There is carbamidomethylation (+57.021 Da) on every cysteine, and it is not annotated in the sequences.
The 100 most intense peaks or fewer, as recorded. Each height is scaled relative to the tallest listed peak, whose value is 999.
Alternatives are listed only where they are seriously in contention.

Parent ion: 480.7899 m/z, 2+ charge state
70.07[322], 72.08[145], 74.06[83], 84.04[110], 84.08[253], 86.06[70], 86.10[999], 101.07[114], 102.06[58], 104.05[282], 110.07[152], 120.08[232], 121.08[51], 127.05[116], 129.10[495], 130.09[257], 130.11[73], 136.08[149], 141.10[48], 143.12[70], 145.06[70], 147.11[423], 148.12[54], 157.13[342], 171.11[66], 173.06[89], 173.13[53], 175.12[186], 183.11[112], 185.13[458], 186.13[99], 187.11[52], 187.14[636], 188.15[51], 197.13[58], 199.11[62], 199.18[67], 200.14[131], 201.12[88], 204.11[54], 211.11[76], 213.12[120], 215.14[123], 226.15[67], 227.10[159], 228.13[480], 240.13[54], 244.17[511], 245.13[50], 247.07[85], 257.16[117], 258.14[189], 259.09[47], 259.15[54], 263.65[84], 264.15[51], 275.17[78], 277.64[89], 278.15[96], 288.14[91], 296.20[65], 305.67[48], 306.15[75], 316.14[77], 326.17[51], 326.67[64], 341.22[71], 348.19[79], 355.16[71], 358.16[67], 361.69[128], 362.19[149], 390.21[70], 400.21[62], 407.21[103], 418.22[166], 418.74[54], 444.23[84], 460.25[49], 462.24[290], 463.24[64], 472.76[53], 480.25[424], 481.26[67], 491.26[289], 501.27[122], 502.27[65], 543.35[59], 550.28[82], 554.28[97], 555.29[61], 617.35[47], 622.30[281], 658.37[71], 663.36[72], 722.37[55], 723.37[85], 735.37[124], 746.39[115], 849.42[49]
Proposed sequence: ALLLTTSNK
Reliability: high, 99%
Chemical formula: C42H77N11O14; Mass error: +0.1 ppm; Cleavages seen: 5 of 8; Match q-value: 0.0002; Source protein: Tax1-binding protein 1 homolog (Tax1bp1, Q3UKC1); Protein positions: 338-346
Marked peaks: 74.06: imm(T), 84.08: imm(K-NH3), 86.10: imm(L/I), 129.10: y1-H2O, 130.09: y1-NH3, 130.11: y1-H2O M+1, 147.11: y1, 148.12: y1 M+1, 157.13: a2, 185.13: b2, 186.13: b2 M+1, 348.19: y3, 550.28: y5, 663.36: y6

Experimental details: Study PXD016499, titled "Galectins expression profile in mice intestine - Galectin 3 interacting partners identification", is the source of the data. Source organism: Mus musculus. Sample details: strain: C57BL/6; material: jejunum enterocytes. Digestion: trypsin. Which fragmentation method? HCD.